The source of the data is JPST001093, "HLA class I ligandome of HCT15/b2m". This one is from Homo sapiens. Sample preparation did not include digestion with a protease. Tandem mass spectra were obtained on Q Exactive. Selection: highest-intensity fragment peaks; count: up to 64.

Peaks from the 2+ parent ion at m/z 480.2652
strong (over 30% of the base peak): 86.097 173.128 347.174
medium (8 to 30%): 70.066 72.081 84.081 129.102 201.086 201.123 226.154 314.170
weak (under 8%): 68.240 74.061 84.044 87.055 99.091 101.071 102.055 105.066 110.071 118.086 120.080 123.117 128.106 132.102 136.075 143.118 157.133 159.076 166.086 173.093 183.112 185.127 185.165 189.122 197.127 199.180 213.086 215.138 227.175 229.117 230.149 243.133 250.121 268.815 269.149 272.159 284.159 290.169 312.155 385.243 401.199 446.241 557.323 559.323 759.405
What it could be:
* SIAELVPKC [99%]
Chemical formula: C42H74N10O13S | Theoretical neutral mass: 958.5158 Da | Intensity explained: 75% | Bonds covered: 6 of 8 | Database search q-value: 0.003 | Taxon: Homo sapiens | Precursor neutral mass: 958.516 Da
Ions assigned: 70.066: imm P, 72.081: imm V, 84.044: imm E-H2O, 84.081: imm K-NH3, 86.097: imm L/I, 102.055: imm E, 157.133: internal IA-CO, 173.128: a2, 183.112: b2-H2O, 185.127: internal IA, 197.127: internal VP, 201.086: internal AE, 201.123: b2, 215.138: internal EL-CO, 226.154: internal PK, 243.133: internal EL, 250.121: y2, 272.159: b3, 314.170: internal IAE, 347.174: y3, 401.199: b4, 446.241: y4, 559.323: y5, 759.405: y7